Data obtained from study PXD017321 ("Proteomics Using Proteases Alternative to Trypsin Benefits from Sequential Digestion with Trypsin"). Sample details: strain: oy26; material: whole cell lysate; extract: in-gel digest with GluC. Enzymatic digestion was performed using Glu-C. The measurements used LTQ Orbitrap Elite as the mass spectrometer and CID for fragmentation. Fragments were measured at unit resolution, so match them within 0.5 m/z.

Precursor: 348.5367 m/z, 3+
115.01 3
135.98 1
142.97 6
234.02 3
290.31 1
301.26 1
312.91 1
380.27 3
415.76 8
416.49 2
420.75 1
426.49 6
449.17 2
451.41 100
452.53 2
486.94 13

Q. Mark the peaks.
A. 380.27 y6^2 | 415.76 y7^2 +A | 451.41 y8^2 +A | 486.94 y9^2 +A | 142.97 b2 +AA | 449.17 b9^2 | 115.01 a2

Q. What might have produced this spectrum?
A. AAAAVRVTRE
Confidence: 99%
Alternative assignments: none

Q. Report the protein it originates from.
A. Heat shock protein 104 (hsp104, O94641), residues 401 to 410.

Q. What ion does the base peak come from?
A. At m/z 451.41 the ion is y8^2, which denotes the last 8 residues (AAVRVTRE), charge 2+.

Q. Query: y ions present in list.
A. y6, y7, y8 and y9.